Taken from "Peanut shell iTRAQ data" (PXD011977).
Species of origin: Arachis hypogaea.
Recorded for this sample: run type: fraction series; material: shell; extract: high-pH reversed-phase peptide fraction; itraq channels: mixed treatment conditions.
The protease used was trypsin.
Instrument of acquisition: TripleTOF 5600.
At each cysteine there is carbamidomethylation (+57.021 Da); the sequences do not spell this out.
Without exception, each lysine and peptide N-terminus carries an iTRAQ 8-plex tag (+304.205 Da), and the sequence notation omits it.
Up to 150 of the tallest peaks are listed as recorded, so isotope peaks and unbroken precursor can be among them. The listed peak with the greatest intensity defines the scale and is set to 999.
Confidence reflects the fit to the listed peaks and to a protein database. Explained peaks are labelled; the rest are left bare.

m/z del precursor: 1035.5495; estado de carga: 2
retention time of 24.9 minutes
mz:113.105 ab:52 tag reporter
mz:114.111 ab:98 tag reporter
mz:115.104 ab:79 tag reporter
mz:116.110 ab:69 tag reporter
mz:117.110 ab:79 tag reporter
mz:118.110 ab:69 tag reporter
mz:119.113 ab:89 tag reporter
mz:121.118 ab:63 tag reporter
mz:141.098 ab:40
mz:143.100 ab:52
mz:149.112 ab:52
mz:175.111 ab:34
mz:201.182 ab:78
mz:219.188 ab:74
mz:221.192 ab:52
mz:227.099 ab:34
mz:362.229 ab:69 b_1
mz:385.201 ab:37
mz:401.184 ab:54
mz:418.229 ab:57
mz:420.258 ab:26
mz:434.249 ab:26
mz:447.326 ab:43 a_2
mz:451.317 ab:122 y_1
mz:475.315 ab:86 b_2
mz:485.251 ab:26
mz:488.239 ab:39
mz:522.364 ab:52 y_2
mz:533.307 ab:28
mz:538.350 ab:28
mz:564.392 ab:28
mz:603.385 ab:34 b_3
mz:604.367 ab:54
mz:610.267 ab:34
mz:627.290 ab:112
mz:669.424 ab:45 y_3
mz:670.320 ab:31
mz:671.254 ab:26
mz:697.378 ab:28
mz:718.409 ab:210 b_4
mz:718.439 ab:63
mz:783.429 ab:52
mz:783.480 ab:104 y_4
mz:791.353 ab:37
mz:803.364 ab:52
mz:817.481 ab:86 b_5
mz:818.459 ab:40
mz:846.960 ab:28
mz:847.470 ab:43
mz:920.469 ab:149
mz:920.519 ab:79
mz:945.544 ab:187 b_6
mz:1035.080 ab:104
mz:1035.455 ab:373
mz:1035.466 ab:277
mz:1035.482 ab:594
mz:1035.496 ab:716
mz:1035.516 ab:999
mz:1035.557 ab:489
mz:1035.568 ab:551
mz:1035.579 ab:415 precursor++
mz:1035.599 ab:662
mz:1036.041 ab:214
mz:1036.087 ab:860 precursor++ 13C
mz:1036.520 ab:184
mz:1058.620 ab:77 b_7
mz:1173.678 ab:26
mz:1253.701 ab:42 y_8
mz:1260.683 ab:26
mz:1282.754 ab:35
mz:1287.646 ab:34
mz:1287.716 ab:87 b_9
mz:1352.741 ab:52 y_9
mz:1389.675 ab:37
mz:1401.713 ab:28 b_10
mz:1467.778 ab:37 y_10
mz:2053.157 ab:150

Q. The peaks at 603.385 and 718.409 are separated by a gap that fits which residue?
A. Measured gap 115.024 versus residue mass 115.027: a match to aspartate (D).

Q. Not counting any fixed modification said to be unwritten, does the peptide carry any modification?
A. No, none.

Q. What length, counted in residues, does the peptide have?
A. It has 13 residues.

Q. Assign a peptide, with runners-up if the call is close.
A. GLQDVQINDNFAK
Assignment confidence: 0.99

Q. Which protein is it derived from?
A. SKI-interacting protein SKIP SNW domain-containing protein (Ahy_B05g074755, A0A444YZQ5), residues 316 to 328.

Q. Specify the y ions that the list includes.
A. y1, y2, y3, y4, y8, y9 and y10.

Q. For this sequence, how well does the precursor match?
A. A theoretical m/z of 1035.5756 puts the error at -25.2 ppm.